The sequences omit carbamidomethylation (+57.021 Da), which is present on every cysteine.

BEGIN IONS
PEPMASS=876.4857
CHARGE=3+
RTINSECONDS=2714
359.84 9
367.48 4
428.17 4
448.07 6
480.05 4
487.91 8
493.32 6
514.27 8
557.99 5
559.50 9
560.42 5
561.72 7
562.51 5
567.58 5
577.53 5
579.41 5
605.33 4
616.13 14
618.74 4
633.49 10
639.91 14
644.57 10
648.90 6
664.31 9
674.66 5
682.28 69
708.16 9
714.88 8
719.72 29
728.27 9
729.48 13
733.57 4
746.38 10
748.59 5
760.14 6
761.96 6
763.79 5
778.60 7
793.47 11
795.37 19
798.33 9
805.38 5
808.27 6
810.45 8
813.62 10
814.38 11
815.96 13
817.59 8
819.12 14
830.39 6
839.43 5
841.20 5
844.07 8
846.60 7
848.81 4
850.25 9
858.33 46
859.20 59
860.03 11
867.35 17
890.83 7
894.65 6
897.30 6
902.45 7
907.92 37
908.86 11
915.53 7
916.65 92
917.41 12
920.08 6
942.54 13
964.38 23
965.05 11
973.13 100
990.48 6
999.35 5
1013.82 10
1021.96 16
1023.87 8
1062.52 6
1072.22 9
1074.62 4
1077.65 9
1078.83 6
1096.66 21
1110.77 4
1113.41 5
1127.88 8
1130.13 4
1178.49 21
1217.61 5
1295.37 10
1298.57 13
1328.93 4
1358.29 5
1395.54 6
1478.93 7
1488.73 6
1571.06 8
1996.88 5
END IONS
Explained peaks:
682.28 → y6
795.37 → y7 +I
894.65 → y8 +V
1130.13 → y21²⁺
999.35 → b10
1113.41 → b11 +N
1298.57 → b13 +AN
916.65 → b18²⁺
973.13 → b19²⁺ +I
1021.96 → b20²⁺ +P
664.31 → y6-H2O
858.33 → b17-H2O²⁺
907.92 → b18-H2O²⁺
964.38 → b19-H2O²⁺
867.35 → b17²⁺ or b9-H2O
1096.66 → y10-H2O or b11-NH3
Peptide candidates:
* VIGVAFQGLNNANNTGYVIPTPVIR, probability 90%
Modifications: none | Elemental formula: C119H191N33O34 | Share of listed intensity explained: 41% | Bonds covered: 8 of 24 | Protein match: 2-alkenal reductase (Amuc_0669, B2UPX1) | Organism: Akkermansia muciniphila | Neutral mass: 2626.435 Da | Order taken from the database: V1-V4, A5-N10, A12-N13, N14-Y17, T21-R25

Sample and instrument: The sample under study is from Akkermansia muciniphila ATCC BAA-835. Cleaved with trypsin. Instrument: LTQ Orbitrap, CID. The fragment scans are low resolution (about ±0.5 m/z).